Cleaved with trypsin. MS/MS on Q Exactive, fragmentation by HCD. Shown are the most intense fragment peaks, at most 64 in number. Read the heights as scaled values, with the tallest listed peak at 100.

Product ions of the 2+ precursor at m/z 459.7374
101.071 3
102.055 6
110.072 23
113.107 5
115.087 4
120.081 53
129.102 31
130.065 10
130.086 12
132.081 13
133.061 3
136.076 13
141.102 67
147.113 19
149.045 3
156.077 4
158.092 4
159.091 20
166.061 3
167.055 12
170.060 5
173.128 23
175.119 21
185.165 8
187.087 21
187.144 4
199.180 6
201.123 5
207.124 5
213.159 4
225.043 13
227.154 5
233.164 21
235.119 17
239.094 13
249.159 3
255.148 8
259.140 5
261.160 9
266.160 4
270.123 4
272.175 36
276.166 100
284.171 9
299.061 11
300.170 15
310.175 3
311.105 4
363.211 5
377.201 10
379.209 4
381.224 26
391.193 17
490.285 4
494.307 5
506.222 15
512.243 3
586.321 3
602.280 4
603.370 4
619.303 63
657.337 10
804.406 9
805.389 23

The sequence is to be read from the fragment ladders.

The precursor ion (m/z 459.7374, charge 2+) has a neutral mass of 917.460 Da.

The y series is read from the C-terminus and starts from water plus a proton (19.018):
y1 175.119: +156.101 = R
y2 276.166: +101.047 = T
y3 391.193: +115.027 = perhaps D
y4 506.222: +115.029 = D
y5 619.303: +113.081 = L/I
From the last y ion up to MH+: 299.16 = possibly L/I + W (order not shown)

That gives {299.16}LD{115.027}TR; these steps do not settle the rest. Any L could be I.

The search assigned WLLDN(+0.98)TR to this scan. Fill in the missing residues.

WL weighs 299.163, for the gap of 299.16.
N(+0.98) weighs 115.027, for the gap of 115.027.
Its calculated mass is 917.461 Da, and the precursor gives 917.460.

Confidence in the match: almost certain, 99%
Annotation:
175.119	y1
276.166	y2
391.193	y3
506.222	y4
619.303	y5
300.170	b2
158.092	y1-NH3
259.140	y2-NH3
602.280	y5-NH3
272.175	a2
159.091	imm. W